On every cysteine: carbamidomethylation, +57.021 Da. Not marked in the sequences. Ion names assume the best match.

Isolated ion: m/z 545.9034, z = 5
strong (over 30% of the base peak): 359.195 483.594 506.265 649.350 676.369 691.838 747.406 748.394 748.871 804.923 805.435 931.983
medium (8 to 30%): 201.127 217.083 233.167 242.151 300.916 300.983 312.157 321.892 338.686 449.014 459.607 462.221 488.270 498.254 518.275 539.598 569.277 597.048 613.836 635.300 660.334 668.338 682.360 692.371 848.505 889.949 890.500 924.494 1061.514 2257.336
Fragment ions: y3 +PDK at 359.195 | y4 +F at 506.265 | y6 +GI at 676.369 | y6++ at 338.686 | y7 +A at 747.406 | b2 +LS at 201.127 | b11++ at 635.300 | b12++ +L at 691.838 | b14++ +LL at 804.923 | b3-H2O at 312.157 | b17-NH3++ at 931.983 | internal AGI at 242.151
First choice: LSEMPQTHHHALLLLGTVAGIFPDK
ID confidence: 90%
Modifications: none; Formula: C124H197N33O34S; Calculated monoisotopic mass: 2724.4421 Da; Intensity explained: 39%; Bond coverage: 8 of 24; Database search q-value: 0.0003; Protein: HEAT repeat-containing protein 1 (HEATR1, Q9H583); Position in protein: 1294-1318; Measured neutral mass: 2724.481 Da; Stretches of unproven order: L1-S2, E3-A11, L15-V18, G20-I21, P23-K25

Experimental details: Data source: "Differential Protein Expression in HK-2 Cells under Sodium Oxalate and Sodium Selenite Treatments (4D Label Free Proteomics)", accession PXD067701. In terms of species, the sample is from Homo sapiens. The sample: strain: HK-2; material: cells. The proteins had been digested by trypsin. Data were collected with HCD fragmentation on Q Exactive.